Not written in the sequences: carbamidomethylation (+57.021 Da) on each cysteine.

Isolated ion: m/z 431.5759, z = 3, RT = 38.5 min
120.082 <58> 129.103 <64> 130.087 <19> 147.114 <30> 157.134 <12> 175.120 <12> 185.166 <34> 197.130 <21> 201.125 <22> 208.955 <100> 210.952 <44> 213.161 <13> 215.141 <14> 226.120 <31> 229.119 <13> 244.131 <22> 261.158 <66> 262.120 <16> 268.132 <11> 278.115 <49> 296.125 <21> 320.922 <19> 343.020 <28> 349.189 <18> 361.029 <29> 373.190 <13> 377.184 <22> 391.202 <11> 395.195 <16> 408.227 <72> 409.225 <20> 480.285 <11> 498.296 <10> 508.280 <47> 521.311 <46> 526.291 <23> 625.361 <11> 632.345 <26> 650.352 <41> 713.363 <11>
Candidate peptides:
  VLETTVEIFNK (confidence 0.99)
Chemical formula: C59H97N13O19; Calculated mass: 1291.7024 Da; Error: +2.7 ppm; Explained intensity: 51%; Bonds covered: 6 of 10; Protein: Vacuolar protein sorting-associated protein 35 (VPS35, Q96QK1); Position in protein: 372-382
Explained peaks:
120.082 immonium F
129.103 y1-H2O
130.087 y1-NH3
147.114 y1
185.166 a2
201.125 TV internal
213.161 b2
229.119 VE internal
244.131 y2-NH3
261.158 y2
262.120 FN internal
391.202 y3-NH3
408.227 y3
521.311 y4
526.291 b5-H2O
625.361 b6-H2O
632.345 y5-H2O
650.352 y5

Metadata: The sample was prepared from Homo sapiens. Proteolysis was carried out with trypsin. Note that fragmentation was by HCD.